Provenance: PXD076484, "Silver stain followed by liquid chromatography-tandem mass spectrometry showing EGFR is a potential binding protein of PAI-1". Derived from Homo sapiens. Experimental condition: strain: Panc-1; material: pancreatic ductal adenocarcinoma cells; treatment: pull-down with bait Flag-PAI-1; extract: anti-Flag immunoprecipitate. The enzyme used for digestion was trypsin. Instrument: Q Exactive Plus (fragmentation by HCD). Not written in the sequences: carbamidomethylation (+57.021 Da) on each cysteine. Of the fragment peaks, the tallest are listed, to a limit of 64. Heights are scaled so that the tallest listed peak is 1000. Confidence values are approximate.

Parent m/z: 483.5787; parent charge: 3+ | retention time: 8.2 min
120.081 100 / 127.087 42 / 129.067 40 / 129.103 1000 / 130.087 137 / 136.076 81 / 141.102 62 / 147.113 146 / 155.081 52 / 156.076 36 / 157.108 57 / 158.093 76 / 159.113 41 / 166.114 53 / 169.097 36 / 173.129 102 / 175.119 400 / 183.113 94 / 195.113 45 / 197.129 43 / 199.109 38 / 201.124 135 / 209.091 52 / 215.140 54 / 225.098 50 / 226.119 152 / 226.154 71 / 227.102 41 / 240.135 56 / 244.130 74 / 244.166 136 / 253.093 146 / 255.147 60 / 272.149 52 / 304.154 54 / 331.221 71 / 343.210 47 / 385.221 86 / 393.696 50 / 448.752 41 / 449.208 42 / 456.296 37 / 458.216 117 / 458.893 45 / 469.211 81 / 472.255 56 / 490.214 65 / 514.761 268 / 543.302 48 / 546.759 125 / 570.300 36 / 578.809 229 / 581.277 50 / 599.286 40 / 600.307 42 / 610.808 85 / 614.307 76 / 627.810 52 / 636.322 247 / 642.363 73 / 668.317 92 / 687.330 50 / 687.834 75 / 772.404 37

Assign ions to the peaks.
157.108 [y1-H2O], 158.093 [y1-NH3], 166.114 [y2²⁺], 175.119 [y1], 201.124 [a2], 304.154 [y4²⁺], 331.221 [y2], 458.216 [y7-CH4SO²⁺], 490.214 [y7²⁺], 514.761 [y8-CH4SO²⁺], 543.302 [y4-CH4SO], 546.759 [y8²⁺], 578.809 [y9-CH4SO²⁺], 610.808 [y9²⁺], 636.322 [y10-CH4SO²⁺], 668.317 [y10²⁺]

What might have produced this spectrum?
IDKLEQDM[Oxidation]ERR
Certainty: 0.99

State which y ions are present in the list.
y1, y2, y4, y7, y8, y9 and y10.

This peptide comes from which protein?
Zinc finger CCCH domain-containing protein 15 (ZC3H15, Q8WU90), residues 267 to 277.

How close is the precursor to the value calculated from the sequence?
+3.7 ppm, based on a calculated m/z of 483.5769.